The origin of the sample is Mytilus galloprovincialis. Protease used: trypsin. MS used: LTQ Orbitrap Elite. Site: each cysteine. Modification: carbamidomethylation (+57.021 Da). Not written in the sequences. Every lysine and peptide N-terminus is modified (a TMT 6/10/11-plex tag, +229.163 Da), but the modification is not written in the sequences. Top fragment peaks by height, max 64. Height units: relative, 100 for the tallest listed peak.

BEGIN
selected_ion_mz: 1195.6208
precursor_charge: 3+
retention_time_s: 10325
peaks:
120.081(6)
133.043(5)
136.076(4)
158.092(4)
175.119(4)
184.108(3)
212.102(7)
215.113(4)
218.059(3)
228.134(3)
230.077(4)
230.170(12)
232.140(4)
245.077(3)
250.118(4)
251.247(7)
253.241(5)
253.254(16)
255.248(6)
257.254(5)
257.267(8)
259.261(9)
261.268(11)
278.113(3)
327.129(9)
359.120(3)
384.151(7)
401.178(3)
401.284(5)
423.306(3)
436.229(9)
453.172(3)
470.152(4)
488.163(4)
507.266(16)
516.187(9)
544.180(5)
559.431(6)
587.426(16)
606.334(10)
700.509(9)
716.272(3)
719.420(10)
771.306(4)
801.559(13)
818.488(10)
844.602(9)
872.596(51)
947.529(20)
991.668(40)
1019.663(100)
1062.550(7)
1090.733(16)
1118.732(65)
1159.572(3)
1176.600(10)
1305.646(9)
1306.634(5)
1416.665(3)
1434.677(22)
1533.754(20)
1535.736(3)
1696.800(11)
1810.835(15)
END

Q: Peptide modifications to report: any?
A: Modifications to report: none.

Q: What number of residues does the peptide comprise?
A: A total of 28 residues.

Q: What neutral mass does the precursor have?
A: From (m/z − 1.00728) × 3 we get 3583.841 Da.

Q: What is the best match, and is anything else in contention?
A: KITAFVPNDGCLNYVEENDEVLVAGFGR
Conf.: very high

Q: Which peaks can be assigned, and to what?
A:
* 175.119 = y1 +R
* 232.140 = y2 +G
* 436.229 = y4 +GF
* 507.266 = y5 +A
* 606.334 = y6 +V
* 719.420 = y7 +L
* 818.488 = y8 +V
* 947.529 = y9 +E
* 1062.550 = y10 +D
* 1176.600 = y11 +N
* 1305.646 = y12 +E
* 1434.677 = y13 +E
* 1533.754 = y14 +V
* 1696.800 = y15 +Y
* 587.426 = b1 +K
* 700.509 = b2 +I
* 801.559 = b3 +T
* 401.284 = b3++
* 872.596 = b4 +A
* 1019.663 = b5 +F
* 1118.732 = b6 +V
* 158.092 = y1-NH3
* 215.113 = y2-NH3
* 1159.572 = y11-NH3
* 1416.665 = y13-H2O
* 559.431 = a1
* 844.602 = a4
* 991.668 = a5
* 1090.733 = a6
* 184.108 = internal PN-CO
* 212.102 = internal PN
* 218.059 = internal GC
* 228.134 = internal LN
* 230.077 = internal ND
* 245.077 = internal DE
* 250.118 = internal NY-CO
* 278.113 = internal NY
* 327.129 = internal PND
* 359.120 = internal END
* 384.151 = internal PNDG
* 488.163 = internal EEND
* 544.180 = internal PNDGC
* 120.081 = immonium F
* 133.043 = immonium C(cam)
* 136.076 = immonium Y
* 230.170 = tag ion

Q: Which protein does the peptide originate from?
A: Small ribosomal subunit protein uS12 (MGAL_10B005683, A0A8B6DVT2), residues 79 to 106.

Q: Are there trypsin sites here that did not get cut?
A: missed=1; after K1.

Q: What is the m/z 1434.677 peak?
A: The identity of the m/z 1434.677 peak is y13: the last 13 residues (EENDEVLVAGFGR), charge 1+.

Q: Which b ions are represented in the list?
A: b1, b2, b3, b4, b5 and b6.